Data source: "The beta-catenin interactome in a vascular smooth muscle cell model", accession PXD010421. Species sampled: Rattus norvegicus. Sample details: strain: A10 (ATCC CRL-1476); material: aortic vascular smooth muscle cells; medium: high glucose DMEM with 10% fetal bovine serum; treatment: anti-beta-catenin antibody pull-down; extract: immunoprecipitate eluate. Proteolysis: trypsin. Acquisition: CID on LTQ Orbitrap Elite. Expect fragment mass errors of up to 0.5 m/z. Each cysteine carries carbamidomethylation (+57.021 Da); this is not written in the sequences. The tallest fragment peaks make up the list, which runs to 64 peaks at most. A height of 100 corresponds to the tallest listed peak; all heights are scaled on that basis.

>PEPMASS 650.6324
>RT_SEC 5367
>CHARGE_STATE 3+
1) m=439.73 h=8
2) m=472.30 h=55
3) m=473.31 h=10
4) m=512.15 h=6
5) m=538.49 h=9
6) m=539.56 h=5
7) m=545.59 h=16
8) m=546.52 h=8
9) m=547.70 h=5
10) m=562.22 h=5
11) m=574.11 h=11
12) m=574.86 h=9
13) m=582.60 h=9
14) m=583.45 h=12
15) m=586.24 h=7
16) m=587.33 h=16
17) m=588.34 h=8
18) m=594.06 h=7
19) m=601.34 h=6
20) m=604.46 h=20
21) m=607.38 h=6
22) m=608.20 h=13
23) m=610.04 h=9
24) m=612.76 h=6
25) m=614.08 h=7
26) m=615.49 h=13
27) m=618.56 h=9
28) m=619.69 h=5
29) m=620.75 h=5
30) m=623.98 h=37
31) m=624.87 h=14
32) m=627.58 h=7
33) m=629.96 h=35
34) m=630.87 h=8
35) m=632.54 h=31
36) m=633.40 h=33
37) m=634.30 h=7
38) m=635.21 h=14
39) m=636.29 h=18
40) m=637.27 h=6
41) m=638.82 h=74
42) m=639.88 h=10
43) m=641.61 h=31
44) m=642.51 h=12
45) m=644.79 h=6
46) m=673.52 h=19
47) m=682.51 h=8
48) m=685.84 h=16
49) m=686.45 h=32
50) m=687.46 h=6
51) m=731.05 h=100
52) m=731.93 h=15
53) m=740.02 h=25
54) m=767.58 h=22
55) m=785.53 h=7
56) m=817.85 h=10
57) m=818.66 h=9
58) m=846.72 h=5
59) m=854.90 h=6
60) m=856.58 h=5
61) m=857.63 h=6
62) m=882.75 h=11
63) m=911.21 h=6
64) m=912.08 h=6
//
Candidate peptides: {"EGETYYDVVAVVDPVTR and a calcium ion in place of two protons (+37.947 Da), position not fixed by the fragments": "90%"}
Observed mass: 1948.875 Da
Explained peaks:
731.05  b13-H2O++
472.30  y4+
623.98  b11-H2O++
686.45  y6+
632.54  b11++
740.02  b13++
767.58  y13++
604.46  y11++
673.52  b12-H2O++
685.84  y12++
587.33  y5+
583.45  b10++
882.75  y15++
817.85  y14++
473.31  y4+ M+1
588.34  y5+ M+1
785.53  y7+
687.46  y6+ M+1
856.58  y8+
562.22  b5-H2O+